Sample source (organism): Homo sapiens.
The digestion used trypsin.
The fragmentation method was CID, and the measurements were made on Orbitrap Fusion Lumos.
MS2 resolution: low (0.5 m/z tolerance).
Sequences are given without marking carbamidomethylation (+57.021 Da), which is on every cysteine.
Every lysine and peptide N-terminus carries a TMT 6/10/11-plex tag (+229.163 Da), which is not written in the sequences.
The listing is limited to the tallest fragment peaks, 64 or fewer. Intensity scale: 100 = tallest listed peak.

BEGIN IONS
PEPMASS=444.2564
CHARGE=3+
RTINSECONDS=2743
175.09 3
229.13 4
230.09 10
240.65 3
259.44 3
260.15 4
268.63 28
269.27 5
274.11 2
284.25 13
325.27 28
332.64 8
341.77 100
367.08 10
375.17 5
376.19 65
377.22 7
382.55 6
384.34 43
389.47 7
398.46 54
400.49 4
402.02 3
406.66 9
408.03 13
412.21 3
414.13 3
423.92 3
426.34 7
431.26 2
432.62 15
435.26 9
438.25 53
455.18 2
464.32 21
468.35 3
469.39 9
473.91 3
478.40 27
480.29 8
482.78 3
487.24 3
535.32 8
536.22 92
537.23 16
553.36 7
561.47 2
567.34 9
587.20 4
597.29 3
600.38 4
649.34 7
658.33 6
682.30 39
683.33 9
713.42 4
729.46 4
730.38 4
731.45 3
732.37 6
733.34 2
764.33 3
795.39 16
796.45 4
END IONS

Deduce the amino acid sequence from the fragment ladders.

The uncharged mass of the precursor at m/z 444.2564 (3+) is 1329.747 Da.

y ladder as read from the C-terminus, with water plus a proton (19.018) as the base:
y1 376.19: +357.17 = K(+229.16)
y2 536.22: +160.03 = C(+57.02)
y3 649.34: +113.12 = L/I
y4 764.33: +114.99 = D
Gap from the last y ion to MH+: 566.42 = residues not identified by this step

From a start of one proton (1.007), the b ions read from the N-terminal end:
b1 367.08: +366.07 = H with the terminal +229.16
b2 480.29: +113.21 = L/I
b3 567.34: +87.05 = S
b4 682.30: +114.96 = D
b5 795.39: +113.09 = L/I
Gap between the last b ion and the whole peptide (MH+, less water): 517.35 = a gap, perhaps C(+57.02) + K(+229.16)

So the match is HLSDLCK, and its mass works out to 1329.748 Da. Note that the steps do not separate L from I.

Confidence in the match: very strong, 99%
Annotated peaks:
  341.77 b4++
  536.22 y2+
  376.19 y1+
  398.46 b5++
  438.25 p-H2O+++
  682.30 b4+
  325.27 y3++
  268.63 y2++
  478.40 b6++
  795.39 b5+
  537.23 y2+ isotope
  284.25 b3++
  367.08 b1+
  683.33 b4+ isotope
  567.34 b3+
  469.39 b6-H2O++
  332.64 b4-H2O++
  480.29 b2+
  377.22 y1+ isotope
  426.34 y5++
  649.34 y3+
  796.45 b5+ isotope
  482.78 y6++
  764.33 y4+